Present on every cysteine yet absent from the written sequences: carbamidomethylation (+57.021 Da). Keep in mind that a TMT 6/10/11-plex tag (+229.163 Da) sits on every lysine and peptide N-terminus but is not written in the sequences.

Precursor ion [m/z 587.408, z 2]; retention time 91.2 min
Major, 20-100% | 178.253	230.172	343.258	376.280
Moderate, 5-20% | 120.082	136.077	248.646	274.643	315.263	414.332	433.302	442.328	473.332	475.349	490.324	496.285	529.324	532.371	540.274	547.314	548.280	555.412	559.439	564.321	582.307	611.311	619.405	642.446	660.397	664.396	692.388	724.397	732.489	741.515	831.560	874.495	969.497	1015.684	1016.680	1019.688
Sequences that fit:
  LVLSVGK (prob. 99%)
Molecular formula: C49[13C]8H102N10[15N]2O13
Monoisotopic mass: 1172.7898 Da
Intensity explained: 50%
Bonds covered: 6 of 6
From protein: Large ribosomal subunit protein uL6 (rplF, B8G1Y1)
Taxon: Desulfitobacterium hafniense
Measured neutral mass: 1172.801 Da
Peak annotations:
  230.172 whole tag
  315.263 a1
  343.258 b1
  376.280 y1
  414.332 a2
  433.302 y2
  442.328 b2
  532.371 y3
  555.412 b3
  619.405 y4
  642.446 b4
  732.489 y5
  741.515 b5
  831.560 y6

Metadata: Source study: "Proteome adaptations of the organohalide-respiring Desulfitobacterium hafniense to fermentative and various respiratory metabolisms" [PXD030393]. In terms of species, the sample is from Desulfitobacterium hafniense DCB-2. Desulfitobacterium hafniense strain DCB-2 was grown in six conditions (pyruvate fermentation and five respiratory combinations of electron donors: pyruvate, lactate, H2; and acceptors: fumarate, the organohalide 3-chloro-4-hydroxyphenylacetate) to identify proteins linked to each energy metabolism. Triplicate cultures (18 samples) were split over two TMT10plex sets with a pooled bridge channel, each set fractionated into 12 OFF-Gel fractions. Proteins were proteolysed with trypsin. The fragmentation method was HCD, and the measurements were made on Orbitrap Fusion Lumos.